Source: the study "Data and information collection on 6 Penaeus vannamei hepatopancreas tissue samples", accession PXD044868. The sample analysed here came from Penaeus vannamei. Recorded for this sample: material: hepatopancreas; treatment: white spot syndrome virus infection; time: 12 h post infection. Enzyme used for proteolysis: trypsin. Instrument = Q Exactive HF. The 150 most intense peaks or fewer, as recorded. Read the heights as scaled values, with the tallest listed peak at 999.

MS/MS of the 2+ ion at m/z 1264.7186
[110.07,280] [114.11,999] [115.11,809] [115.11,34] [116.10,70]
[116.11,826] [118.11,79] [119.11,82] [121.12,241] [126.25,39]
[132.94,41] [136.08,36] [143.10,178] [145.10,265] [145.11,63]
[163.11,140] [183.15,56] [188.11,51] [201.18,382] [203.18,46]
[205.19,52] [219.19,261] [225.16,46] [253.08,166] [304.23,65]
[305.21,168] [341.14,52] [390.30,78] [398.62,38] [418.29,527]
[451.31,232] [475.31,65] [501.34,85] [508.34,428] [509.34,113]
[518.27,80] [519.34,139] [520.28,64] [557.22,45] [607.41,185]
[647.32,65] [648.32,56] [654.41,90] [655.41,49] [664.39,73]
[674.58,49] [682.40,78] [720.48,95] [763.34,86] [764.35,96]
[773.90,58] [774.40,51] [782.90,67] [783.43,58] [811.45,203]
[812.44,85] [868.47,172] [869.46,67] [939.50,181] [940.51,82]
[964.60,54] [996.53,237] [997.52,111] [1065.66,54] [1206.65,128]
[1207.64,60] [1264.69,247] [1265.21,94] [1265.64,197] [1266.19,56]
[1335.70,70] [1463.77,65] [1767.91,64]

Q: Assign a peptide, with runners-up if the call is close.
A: [iTRAQ8plex]-LTYEGAGPIEQTLMLVGK[iTRAQ8plex]
Confidence: almost certain
Close rivals: none found

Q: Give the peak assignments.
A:
- 114.11: reporter ion
- 115.11: reporter ion
- 115.11: reporter ion
- 116.10: reporter ion
- 116.11: reporter ion
- 118.11: reporter ion
- 119.11: reporter ion
- 121.12: reporter ion
- 136.08: immonium Y
- 390.30: a1
- 418.29: b1
- 451.31: y1
- 501.34: b2-H2O
- 508.34: y2
- 509.34: y2 isotope
- 519.34: b2
- 607.41: y3
- 654.41: a3
- 655.41: a3 isotope
- 664.39: b3-H2O
- 682.40: b3
- 720.48: y4
- 811.45: b4
- 868.47: b5
- 869.46: b5 isotope
- 939.50: b6
- 940.51: b6 isotope
- 964.60: y6
- 996.53: b7
- 1065.66: y7
- 1206.65: b9
- 1335.70: b10
- 1463.77: b11